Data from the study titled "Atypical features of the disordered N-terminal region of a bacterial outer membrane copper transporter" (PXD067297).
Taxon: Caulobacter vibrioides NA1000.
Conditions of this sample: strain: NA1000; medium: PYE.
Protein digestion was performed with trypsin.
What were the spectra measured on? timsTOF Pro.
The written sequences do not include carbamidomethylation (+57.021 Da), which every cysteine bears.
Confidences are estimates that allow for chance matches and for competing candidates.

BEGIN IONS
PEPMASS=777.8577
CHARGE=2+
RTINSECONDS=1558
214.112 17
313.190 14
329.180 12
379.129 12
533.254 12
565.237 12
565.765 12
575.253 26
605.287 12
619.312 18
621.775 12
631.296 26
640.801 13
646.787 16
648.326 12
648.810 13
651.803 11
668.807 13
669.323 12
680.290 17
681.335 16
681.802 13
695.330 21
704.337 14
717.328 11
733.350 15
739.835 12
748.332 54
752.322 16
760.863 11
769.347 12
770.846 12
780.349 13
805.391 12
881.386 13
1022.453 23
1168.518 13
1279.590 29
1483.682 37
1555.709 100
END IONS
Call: LKDDFNAAM(ox)GSLQE, good
Modified residues: oxidation on M9 | Elemental formula: C65H103N17O25S | Calculated monoisotopic mass: 1553.7032 Da | Bond coverage: 6 of 13 | Neutral mass: 1553.701 Da | Peptide ends: one end was not made by the enzyme | Order not fixed by the main ion series: L1-F5, G10-L12
Annotated peaks:
  329.180 internal SLQ
  533.254 y5
  575.253 b11-NH3(2+)
  619.312 b5
  631.296 b12-H2O(2+)
  680.290 y6
  695.330 b13-H2O(2+)
  704.337 b13(2+)
  733.350 b6
  769.347 precursor-NH3(2+)
  1022.453 b9
  1279.590 b12